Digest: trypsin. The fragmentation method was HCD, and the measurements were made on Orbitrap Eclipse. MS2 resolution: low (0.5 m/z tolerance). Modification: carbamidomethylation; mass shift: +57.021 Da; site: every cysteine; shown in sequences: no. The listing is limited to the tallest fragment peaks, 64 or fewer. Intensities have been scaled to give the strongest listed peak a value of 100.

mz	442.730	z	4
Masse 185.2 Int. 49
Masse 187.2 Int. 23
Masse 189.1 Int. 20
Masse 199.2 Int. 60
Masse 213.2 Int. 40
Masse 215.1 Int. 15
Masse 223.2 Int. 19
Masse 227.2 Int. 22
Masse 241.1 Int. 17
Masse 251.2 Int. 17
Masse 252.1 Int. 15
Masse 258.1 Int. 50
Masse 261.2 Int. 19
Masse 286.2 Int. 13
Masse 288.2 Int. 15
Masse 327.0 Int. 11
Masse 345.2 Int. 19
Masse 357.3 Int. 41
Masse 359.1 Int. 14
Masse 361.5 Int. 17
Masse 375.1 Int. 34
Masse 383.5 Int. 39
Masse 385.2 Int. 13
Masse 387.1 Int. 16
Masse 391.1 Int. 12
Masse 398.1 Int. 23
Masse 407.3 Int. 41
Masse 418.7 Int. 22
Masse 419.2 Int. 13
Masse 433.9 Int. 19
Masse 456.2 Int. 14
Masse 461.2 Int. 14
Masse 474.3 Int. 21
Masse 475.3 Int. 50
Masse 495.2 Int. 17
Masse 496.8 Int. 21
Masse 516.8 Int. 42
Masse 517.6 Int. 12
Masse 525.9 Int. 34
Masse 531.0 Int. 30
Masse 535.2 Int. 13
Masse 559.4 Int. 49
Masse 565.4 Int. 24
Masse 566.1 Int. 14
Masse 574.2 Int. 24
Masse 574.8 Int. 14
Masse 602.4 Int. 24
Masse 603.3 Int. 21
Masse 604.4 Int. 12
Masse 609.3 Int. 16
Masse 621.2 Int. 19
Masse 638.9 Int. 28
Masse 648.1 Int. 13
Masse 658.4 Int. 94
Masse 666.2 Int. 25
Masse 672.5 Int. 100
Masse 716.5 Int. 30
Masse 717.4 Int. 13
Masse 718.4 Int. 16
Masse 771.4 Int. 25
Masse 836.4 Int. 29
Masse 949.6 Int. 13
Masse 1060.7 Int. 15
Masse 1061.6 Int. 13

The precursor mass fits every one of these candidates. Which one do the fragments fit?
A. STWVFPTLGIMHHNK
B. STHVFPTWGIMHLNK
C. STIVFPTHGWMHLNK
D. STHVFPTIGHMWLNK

Answer: A
Matched b and y ions by option: 19 for A, 9 for B, 7 for C and 8 for D.

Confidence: 99%
Identified fragments:
189.1	b(2)
261.2	y(2)
375.1	b(3)
383.5	y(10)+++
398.1	y(3)
418.7	y(7)++
456.2	b(4)-H2O
474.3	b(4)
475.3	y(8)++
495.2	b(9)++
525.9	y(9)++
535.2	y(4)
574.2	y(10)++
621.2	b(5)
648.1	y(11)++ or y(5)-H2O
666.2	y(5)
718.4	b(6)
836.4	y(7)
949.6	y(8)